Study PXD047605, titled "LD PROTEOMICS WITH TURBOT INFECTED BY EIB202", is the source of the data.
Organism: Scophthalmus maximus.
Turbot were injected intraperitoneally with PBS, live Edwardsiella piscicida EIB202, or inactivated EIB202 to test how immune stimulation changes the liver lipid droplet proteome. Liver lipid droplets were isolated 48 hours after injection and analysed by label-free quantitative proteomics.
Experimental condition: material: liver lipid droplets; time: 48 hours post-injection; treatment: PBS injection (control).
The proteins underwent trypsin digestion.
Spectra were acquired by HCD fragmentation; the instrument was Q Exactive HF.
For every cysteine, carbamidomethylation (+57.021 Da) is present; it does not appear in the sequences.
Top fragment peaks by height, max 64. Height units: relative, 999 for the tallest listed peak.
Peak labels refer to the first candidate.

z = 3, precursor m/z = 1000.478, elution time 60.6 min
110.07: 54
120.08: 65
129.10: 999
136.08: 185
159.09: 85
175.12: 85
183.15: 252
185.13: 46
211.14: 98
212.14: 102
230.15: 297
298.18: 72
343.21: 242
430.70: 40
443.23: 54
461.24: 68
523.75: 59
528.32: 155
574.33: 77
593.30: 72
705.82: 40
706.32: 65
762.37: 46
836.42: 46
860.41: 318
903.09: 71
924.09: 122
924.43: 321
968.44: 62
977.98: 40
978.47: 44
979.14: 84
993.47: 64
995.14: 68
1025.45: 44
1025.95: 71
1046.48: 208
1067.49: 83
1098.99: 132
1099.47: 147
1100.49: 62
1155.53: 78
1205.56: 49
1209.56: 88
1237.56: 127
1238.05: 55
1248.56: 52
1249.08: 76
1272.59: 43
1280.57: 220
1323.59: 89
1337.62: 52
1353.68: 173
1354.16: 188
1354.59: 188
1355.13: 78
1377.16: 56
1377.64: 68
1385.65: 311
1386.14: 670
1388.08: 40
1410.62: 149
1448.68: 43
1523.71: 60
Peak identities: 175.12 (y1) | 343.21 (y3) | 528.32 (y5) | 860.41 (y8) | 430.70 (y8++) | 1046.48 (y9) | 523.75 (y9++) | 1209.56 (y10) | 1323.59 (y11) | 1410.62 (y12) | 705.82 (y12++) | 1523.71 (y13) | 762.37 (y13++) | 1025.45 (y17++) | 1098.99 (y18++) | 1155.53 (y19++) | 1280.57 (y21++) | 1385.65 (y23++) | 924.09 (y23+++) | 230.15 (b2) | 1377.64 (b23++) | 1248.56 (y21-CH4SO++) | 212.14 (b2-H2O) | 979.14 (prec-CH4SO+++) | 298.18 (PIS internal) | 461.24 (PISY internal) | 574.33 (PISYL internal) | 120.08 (imm F) | 136.08 (imm Y) | 159.09 (imm W) | 706.32 (y12++ iso1) | 924.43 (y23+++ iso1) | 1025.95 (y17++ iso1) | 1386.14 (y23++ iso1)
Best match: TKPISYLFDM(ox)TYLSNYWGCDGKPAR
Confidence in the match: near certain
Close rivals: none
Mods: oxidation on M10
Chemical formula: C136H199N33O40S2
Calculated monoisotopic mass: 2998.3994 Da
Share of listed intensity explained: 58%
Bond coverage: 15 of 24
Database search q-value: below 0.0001
Neutral mass: 2998.412 Da
Stretches of unproven order: T1-K2, P3-I4, S5-Y6, D9-Y12, G18-D20, G21-K22